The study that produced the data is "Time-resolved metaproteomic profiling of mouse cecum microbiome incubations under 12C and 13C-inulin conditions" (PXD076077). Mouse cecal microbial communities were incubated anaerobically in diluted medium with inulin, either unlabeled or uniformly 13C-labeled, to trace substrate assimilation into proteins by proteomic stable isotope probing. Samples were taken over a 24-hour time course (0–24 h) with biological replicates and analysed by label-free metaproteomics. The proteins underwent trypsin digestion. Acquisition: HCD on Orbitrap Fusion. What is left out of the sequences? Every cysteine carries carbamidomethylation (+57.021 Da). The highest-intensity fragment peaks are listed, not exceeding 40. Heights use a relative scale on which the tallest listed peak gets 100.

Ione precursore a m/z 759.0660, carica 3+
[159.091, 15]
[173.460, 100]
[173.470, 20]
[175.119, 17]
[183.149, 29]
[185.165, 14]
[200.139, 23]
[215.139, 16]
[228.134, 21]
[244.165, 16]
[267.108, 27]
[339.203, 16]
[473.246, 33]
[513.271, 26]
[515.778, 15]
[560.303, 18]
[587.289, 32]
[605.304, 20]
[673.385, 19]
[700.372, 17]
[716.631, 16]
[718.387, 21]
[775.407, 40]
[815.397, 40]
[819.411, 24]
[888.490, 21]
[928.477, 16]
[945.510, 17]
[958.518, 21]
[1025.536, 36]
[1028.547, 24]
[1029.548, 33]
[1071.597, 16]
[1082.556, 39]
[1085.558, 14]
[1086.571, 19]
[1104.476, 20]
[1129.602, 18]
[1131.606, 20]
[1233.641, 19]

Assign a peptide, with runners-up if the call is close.
1) EHPVAALGIGTFGPIDINPNSR (firm, 99%)

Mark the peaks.
mz,ion
775.41,b8
815.40,y7
1082.56,y10
1025.54,y9
473.25,y4
587.29,y5
267.11,b2
513.27,y9^2+
1028.55,b11-H2O
200.14,internal-IN-CO
888.49,b9
718.39,b7
228.13,internal-IN
605.30,b6
175.12,y1
700.37,y6
945.51,b10
339.20,internal-PVAA
928.48,y8

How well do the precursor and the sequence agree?
Calculated m/z 759.0658 implies an error of +0.2 ppm.

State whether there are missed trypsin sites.
There are none.

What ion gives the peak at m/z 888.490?
m/z 888.490, ion b9, the first 9 residues (EHPVAALGI), charge 1+.

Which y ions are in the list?
y1, y4, y5, y6, y7, y8, y9 and y10.